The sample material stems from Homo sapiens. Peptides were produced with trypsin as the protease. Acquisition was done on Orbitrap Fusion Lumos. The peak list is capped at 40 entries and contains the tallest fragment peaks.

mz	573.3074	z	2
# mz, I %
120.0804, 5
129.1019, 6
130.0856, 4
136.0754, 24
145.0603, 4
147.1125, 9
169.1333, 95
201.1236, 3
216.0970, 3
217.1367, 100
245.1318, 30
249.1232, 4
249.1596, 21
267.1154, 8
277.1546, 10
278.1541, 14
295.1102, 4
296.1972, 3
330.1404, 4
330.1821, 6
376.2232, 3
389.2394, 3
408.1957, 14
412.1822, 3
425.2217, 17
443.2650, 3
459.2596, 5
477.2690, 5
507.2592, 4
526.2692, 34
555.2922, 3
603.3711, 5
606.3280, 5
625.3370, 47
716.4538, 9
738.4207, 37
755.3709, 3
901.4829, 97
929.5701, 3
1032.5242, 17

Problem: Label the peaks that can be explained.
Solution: immonium F (120.0804), y_1-H2O (129.1019), y_1-NH3 (130.0856), immonium Y (136.0754), y_1 (147.1125), int VT (201.1236), a_2 (217.1367), b_2 (245.1318), int TF (249.1232), int YI-CO (249.1596), int MY-CO (267.1154), int YI (277.1546), y_2 (278.1541), int MY (295.1102), int YIV (376.2232), b_3 (408.1957), y_3 (425.2217), int YIVT (477.2690), int MYIV (507.2592), y_4 (526.2692), y_5 (625.3370), y_6 (738.4207), y_7 (901.4829), y_8 (1032.5242)

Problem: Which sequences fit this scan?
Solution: LMYIVTFMK, very high

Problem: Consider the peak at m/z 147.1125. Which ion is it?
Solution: The peak at m/z 147.1125 comes from y_1, that is, the last residue (K), charge 1+.

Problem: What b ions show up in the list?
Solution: b2 and b3.

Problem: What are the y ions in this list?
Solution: y1, y2, y3, y4, y5, y6, y7 and y8.